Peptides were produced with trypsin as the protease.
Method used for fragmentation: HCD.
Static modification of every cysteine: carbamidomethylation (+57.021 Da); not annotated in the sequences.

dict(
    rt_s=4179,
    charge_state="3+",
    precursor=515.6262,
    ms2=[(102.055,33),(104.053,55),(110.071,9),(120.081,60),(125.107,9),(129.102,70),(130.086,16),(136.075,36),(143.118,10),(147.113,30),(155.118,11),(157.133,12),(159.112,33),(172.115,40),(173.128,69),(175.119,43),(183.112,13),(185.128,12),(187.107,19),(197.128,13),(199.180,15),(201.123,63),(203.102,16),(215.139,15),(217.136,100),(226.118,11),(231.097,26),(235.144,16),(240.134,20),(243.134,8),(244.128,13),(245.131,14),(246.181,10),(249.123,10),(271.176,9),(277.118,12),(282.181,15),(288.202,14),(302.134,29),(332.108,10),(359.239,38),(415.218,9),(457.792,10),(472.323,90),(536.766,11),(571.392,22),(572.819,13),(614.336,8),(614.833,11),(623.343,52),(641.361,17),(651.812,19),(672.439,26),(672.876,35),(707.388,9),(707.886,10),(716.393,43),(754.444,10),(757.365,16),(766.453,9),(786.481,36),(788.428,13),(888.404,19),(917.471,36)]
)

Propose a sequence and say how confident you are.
{"LSVTDDKNTVLALR": "99%"}

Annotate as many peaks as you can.
173.128 [a2]; 175.119 [y1]; 183.112 [b2-H2O]; 201.123 [b2]; 271.176 [y2-NH3]; 282.181 [b3-H2O]; 288.202 [y2]; 332.108 [TDD internal]; 359.239 [y3]; 457.792 [y8(2+)]; 472.323 [y4]; 571.392 [y5]; 572.819 [y10(2+)]; 614.336 [y11-H2O(2+)]; 614.833 [y11-NH3(2+)]; 623.343 [y11(2+)]; 672.439 [y6]; 672.876 [y12(2+)]; 707.388 [y13-H2O(2+)]; 707.886 [y13-NH3(2+)]; 716.393 [y13(2+)]; 786.481 [y7]

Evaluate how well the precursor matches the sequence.
The calculated m/z is 515.6263, so the error is -0.1 ppm.

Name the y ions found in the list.
y1, y2, y3, y4, y5, y6, y7, y8, y10, y11, y12 and y13.